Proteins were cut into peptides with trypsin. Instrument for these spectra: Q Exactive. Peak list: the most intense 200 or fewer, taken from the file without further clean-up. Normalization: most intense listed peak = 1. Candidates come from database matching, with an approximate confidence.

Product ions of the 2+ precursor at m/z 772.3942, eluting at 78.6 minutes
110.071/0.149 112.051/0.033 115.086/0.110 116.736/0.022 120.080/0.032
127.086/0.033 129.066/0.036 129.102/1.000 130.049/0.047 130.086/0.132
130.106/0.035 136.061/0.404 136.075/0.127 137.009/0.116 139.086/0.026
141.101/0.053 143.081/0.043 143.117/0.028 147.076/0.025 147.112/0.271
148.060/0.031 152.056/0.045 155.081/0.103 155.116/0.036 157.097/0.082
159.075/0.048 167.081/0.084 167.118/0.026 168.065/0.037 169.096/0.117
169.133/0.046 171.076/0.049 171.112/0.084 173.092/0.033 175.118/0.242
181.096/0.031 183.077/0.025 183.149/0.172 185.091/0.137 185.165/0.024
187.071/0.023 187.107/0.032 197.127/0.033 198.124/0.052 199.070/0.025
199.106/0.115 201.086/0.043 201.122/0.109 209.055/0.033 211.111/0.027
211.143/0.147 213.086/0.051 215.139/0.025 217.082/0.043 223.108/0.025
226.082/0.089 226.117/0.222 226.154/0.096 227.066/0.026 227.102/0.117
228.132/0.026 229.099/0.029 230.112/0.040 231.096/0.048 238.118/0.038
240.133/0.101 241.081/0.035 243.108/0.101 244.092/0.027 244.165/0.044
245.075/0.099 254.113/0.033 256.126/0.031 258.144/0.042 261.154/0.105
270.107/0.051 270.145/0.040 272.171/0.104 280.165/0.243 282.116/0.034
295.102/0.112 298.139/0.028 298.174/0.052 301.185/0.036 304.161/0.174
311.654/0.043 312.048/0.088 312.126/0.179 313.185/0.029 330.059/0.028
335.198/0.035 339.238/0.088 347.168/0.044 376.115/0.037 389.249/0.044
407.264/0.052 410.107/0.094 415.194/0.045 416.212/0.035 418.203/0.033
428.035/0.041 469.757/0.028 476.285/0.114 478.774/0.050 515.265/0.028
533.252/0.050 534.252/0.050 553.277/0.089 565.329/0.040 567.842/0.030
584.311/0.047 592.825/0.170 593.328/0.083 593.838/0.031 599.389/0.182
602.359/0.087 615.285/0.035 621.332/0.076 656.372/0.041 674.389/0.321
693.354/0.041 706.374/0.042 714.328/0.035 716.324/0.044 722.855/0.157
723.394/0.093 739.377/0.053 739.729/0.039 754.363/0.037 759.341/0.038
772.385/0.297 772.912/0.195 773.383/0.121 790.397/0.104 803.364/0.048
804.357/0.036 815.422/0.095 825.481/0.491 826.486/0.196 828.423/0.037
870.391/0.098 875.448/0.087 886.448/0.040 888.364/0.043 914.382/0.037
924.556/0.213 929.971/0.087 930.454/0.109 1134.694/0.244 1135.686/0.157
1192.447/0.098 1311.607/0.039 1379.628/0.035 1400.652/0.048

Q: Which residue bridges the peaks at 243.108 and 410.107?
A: Delta = 166.999; match: serine (S) with phosphorylation (residue mass 166.998).

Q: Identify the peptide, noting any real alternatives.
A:
1) NQS(+79.97)PIVPEPLKNK: fairly high, 90%

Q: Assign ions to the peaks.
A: 129.102 is y1-H2O | 130.086 is y1-NH3 | 130.106 is y1-H2O isotope | 147.112 is y1 | 226.082 is b2-NH3 | 243.108 is b2 | 261.154 is y2 | 312.126 is b3-H3PO4 | 339.238 is internal-PLK | 389.249 is y3 | 407.264 is internal-PIVP | 410.107 is b3 | 567.842 is y10 2+ | 599.389 is y5 | 602.359 is y11-H3PO4 2+ | 621.332 is b6-H3PO4 | 706.374 is y12-H2O 2+ | 825.481 is y7 | 826.486 is y7 isotope | 924.556 is y8 | 1134.694 is y10

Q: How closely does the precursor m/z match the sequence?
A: A theoretical m/z of 772.3976 puts the error at -4.4 ppm.

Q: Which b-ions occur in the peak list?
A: b2 and b3.